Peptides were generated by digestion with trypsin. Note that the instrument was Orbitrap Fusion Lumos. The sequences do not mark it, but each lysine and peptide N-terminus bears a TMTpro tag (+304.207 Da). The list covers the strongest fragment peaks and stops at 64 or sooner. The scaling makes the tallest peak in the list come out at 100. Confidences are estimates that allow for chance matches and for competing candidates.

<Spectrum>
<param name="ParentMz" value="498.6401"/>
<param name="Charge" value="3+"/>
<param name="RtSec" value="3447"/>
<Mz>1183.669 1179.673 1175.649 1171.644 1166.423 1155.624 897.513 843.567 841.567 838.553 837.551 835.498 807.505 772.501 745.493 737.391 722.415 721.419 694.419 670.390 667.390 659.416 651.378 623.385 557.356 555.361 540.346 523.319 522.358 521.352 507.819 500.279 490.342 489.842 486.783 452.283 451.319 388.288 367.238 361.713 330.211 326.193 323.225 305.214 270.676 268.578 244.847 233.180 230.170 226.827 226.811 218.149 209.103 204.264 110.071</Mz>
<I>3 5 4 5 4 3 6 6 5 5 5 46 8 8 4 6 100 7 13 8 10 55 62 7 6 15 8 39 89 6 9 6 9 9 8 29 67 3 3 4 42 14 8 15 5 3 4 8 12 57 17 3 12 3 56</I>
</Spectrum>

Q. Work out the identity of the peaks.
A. 451.319 (y1 +K) | 522.358 (y2 +A) | 659.416 (y3 +H) | 330.211 (y3(2+)) | 772.501 (y4 +I) | 452.283 (b1 +F) | 523.319 (b2 +A) | 651.378 (b3 +Q) | 722.415 (b4 +A) | 835.498 (b5 +I) | 486.783 (b6(2+) +H) | 623.385 (a3) | 694.419 (a4) | 807.505 (a5) | 209.103 (int HA) | 110.071 (imm H) | 305.214 (whole tag)

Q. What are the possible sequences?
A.
#1 FAQAIHAK: high, 99%